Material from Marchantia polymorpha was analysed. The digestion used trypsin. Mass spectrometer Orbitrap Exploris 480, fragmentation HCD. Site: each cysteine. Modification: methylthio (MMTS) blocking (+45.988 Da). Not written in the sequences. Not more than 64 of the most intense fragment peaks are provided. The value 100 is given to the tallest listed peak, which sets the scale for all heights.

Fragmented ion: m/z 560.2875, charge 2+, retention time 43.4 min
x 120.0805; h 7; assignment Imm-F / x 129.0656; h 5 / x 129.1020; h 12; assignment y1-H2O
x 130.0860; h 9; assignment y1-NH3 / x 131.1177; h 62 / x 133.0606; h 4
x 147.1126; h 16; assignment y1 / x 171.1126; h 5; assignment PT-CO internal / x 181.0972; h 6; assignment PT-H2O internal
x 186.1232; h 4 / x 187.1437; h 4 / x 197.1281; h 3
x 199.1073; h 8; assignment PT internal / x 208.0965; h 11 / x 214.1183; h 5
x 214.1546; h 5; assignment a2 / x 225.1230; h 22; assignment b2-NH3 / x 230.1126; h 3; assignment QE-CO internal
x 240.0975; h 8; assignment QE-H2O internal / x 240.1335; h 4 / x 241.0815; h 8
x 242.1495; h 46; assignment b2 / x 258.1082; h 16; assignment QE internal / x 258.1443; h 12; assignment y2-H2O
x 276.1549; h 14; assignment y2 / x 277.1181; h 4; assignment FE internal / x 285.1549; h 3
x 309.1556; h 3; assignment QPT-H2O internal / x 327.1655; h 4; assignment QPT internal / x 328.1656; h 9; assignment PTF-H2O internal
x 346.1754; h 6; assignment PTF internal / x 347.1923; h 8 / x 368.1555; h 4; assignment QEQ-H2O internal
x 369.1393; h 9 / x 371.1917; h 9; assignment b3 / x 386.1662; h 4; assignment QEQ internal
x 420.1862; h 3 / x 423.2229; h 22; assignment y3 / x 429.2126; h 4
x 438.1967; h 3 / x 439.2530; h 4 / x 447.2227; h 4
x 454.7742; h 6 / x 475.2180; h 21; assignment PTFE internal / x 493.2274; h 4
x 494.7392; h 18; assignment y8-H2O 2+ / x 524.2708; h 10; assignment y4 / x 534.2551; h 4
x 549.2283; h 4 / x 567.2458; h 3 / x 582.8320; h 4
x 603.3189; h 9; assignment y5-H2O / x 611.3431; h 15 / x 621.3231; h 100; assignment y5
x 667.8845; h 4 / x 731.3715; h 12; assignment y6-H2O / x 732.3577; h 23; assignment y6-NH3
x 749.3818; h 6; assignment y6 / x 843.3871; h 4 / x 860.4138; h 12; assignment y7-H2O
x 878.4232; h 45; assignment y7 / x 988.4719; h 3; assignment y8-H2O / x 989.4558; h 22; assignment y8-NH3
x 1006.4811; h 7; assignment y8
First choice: LQEQPTFEK [99%]
Mods: none | Monoisotopic mass: 1118.5608 Da | Error: -0.3 ppm | Explained intensity: 74% | Cleavages seen: 8 of 8 | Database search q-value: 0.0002 | Protein match: TCTP domain-containing protein (AXG93_1658s1020, A0A176WN70) | Species: Marchantia polymorpha